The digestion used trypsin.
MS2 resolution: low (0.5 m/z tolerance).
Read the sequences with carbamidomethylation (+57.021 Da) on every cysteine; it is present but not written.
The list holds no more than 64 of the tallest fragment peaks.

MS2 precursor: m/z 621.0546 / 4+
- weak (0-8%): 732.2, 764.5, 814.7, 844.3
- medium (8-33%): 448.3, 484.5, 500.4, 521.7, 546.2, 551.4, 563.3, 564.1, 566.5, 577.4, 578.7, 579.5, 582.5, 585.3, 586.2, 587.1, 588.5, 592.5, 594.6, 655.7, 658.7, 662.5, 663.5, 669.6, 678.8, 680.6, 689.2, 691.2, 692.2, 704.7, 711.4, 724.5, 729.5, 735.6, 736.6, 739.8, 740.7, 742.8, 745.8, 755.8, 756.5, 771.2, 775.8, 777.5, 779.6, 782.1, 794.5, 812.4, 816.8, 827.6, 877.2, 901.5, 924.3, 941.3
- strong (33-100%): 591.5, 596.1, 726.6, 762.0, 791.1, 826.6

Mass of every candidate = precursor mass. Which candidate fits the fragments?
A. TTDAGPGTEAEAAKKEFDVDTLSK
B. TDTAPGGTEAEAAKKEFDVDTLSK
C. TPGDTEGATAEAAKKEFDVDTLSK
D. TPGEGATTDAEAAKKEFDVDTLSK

(C)
How many b and y ions does each candidate match? 19 for A, 20 for B, 25 for C and 20 for D.

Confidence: 99%
Peak assignments: 448.3 is y4, 551.4 is b12++ or y15+++, 563.3 is y5, 591.5 is y10++, 662.5 is y6, 691.2 is y12++, 711.4 is b8-H2O, 726.6 is y13++, 729.5 is b8, 762.0 is y22+++, 777.5 is y7, 779.6 is b16++, 791.1 is y14++, 826.6 is y15++, 844.3 is b17-H2O++, 877.2 is y16++, 901.5 is b10, 941.3 is y18++